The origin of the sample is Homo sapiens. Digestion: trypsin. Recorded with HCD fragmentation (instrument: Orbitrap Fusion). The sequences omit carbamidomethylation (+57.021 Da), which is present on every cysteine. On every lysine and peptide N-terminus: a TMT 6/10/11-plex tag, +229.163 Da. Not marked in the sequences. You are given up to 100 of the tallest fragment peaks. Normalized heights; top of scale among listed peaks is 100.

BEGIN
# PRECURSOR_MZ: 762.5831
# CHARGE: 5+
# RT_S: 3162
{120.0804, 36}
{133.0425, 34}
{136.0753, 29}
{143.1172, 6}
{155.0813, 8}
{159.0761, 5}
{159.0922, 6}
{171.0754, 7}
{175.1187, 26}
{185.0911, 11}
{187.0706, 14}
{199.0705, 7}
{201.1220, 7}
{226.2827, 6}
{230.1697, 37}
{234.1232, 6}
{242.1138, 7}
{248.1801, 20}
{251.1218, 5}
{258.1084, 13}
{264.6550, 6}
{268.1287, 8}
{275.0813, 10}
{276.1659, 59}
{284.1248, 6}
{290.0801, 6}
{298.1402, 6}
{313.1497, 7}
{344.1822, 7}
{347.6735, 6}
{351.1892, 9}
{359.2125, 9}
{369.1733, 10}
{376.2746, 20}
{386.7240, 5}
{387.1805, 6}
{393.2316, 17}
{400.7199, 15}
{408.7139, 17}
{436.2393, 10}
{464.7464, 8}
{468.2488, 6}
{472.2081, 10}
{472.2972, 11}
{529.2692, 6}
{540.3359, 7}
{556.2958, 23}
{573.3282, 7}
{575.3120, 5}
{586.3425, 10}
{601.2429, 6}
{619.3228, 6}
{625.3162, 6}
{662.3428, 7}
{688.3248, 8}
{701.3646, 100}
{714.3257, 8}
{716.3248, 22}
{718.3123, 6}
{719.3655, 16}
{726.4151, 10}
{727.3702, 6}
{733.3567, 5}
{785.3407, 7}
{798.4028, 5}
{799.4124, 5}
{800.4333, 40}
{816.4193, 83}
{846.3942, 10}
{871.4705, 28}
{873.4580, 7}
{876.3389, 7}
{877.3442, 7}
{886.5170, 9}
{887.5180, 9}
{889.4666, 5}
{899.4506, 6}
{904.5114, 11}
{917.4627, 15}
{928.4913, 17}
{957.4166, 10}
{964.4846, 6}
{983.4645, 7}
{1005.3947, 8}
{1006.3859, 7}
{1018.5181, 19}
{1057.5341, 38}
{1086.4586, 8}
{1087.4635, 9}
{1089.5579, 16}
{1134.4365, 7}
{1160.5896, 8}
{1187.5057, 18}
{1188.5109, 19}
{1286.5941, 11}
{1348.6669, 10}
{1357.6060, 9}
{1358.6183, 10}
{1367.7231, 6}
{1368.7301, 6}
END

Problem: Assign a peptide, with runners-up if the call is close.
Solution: EINDVAGEIDSVTSSGTAPSTTVSTAATTPGSAIDTR
ID confidence: 99%

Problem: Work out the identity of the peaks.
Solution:
ion	m/z
y1	175.1187
y2	276.1659
y5	575.3120
y6	662.3428
y7	719.3655
y8	816.4193
y8 2+	408.7139
y9	917.4627
y10	1018.5181
y11	1089.5579
y12	1160.5896
y14	1348.6669
b1	359.2125
b2	472.2972
b3	586.3425
b4	701.3646
b5	800.4333
b6	871.4705
b7	928.4913
b8	1057.5341
y8-H2O	798.4028
y9-H2O	899.4506
int(PG)	155.0813
int(GT)	159.0761
int(PS)	185.0911
int(GE)	187.0706
int(VT)	201.1220
int(PGS)	242.1138
int(AGE)	258.1084
int(PGSA)	313.1497
whole tag	230.1697
y8-H2O isotope	799.4124

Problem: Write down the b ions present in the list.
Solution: b1, b2, b3, b4, b5, b6, b7 and b8.